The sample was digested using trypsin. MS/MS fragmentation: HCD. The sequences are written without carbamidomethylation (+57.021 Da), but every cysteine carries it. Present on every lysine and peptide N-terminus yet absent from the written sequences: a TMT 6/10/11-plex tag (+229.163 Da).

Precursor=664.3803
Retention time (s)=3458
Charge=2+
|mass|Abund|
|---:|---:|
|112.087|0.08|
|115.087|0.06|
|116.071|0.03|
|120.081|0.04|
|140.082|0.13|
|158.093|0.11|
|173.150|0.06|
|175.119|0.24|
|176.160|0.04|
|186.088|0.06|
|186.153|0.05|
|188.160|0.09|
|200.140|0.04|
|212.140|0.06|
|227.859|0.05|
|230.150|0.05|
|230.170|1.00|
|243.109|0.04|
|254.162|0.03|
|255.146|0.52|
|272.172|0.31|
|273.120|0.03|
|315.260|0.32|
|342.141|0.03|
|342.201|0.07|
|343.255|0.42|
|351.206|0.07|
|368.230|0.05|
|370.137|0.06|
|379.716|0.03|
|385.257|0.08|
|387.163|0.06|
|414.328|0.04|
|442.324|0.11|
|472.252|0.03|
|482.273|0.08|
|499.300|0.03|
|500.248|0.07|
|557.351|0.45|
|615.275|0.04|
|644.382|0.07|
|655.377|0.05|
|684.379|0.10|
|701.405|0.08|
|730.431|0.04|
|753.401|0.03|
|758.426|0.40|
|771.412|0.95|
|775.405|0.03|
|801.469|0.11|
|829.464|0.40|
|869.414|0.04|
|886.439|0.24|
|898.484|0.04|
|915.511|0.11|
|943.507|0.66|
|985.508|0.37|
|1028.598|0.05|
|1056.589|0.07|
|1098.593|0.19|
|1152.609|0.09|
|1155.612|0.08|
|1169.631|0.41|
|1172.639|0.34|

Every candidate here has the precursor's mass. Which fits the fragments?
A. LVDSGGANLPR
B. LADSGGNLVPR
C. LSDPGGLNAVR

A, sequence LVDSGGANLPR.

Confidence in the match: very strong, 99%
Peak identities:
  112.087 immonium R-NH3
  158.093 y1-NH3+
  175.119 y1+
  186.088 internal AN
  230.170 whole tag
  243.109 internal GAN
  254.162 y2-H2O+
  255.146 y2-NH3+
  272.172 y2+
  273.120 internal SGGA
  315.260 a1+
  343.255 b1+
  368.230 y3-NH3+
  385.257 y3+
  414.328 a2+
  442.324 b2+
  482.273 y4-NH3+
  499.300 y4+
  557.351 b3+
  644.382 b4+
  655.377 p-H2O++
  684.379 y7+
  701.405 b5+
  730.431 a6+
  753.401 y8-H2O+
  758.426 b6+
  771.412 y8+
  801.469 a7+
  829.464 b7+
  869.414 y9-NH3+
  886.439 y9+
  915.511 a8+
  943.507 b8+
  985.508 y10+
  1028.598 a9+
  1056.589 b9+